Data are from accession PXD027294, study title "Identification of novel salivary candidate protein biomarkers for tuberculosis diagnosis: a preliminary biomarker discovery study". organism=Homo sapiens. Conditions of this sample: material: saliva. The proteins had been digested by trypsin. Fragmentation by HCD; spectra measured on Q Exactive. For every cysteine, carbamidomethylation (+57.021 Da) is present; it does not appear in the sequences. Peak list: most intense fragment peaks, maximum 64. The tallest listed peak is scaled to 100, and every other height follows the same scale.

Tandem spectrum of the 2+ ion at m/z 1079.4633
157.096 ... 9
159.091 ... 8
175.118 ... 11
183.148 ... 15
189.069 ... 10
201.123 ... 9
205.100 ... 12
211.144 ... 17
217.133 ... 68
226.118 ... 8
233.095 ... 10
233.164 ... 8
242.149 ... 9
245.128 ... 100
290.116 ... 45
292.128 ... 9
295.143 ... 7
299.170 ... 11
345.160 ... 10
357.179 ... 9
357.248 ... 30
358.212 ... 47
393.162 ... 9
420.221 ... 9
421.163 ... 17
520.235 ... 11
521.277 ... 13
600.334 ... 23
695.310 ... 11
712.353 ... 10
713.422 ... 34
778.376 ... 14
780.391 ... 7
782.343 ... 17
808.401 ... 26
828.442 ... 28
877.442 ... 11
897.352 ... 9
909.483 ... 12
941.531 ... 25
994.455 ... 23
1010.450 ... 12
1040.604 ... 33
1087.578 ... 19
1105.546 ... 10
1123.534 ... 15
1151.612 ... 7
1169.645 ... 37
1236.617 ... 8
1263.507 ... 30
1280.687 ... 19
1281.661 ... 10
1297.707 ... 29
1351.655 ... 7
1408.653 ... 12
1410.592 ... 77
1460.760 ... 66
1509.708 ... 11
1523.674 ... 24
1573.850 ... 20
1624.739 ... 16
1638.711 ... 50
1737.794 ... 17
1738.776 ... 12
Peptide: TMGMVDIFN[Ammonia-loss]GDADLSGMTGSR
Probability: 0.70
Other candidates: -
Measured neutral mass: 2156.912 Da
Fragment assignments:
157.096 ... 9 ?
159.091 ... 8 ?
175.118 ... 11 y1
183.148 ... 15 ?
189.069 ... 10 ?
201.123 ... 9 ?
205.100 ... 12 a2
211.144 ... 17 ?
217.133 ... 68 ?
226.118 ... 8 ?
233.095 ... 10 b2
233.164 ... 8 ?
242.149 ... 9 ?
245.128 ... 100 y2-NH3
290.116 ... 45 b3
292.128 ... 9 ?
295.143 ... 7 ?
299.170 ... 11 ?
345.160 ... 10 ?
357.179 ... 9 ?
357.248 ... 30 ?
358.212 ... 47 ?
393.162 ... 9 a4
420.221 ... 9 y4
421.163 ... 17 b4
520.235 ... 11 b5
521.277 ... 13 ?
600.334 ... 23 ?
695.310 ... 11 y7
712.353 ... 10 ?
713.422 ... 34 ?
778.376 ... 14 ?
780.391 ... 7 ?
782.343 ... 17 ?
808.401 ... 26 y8
828.442 ... 28 ?
877.442 ... 11 ?
897.352 ... 9 ?
909.483 ... 12 ?
941.531 ... 25 ?
994.455 ... 23 y10
1010.450 ... 12 ?
1040.604 ... 33 ?
1087.578 ... 19 ?
1105.546 ... 10 ?
1123.534 ... 15 ?
1151.612 ... 7 ?
1169.645 ... 37 ?
1236.617 ... 8 ?
1263.507 ... 30 y13
1280.687 ... 19 ?
1281.661 ... 10 ?
1297.707 ... 29 ?
1351.655 ... 7 ?
1408.653 ... 12 ?
1410.592 ... 77 y14
1460.760 ... 66 ?
1509.708 ... 11 ?
1523.674 ... 24 y15
1573.850 ... 20 ?
1624.739 ... 16 ?
1638.711 ... 50 y16
1737.794 ... 17 y17
1738.776 ... 12 ?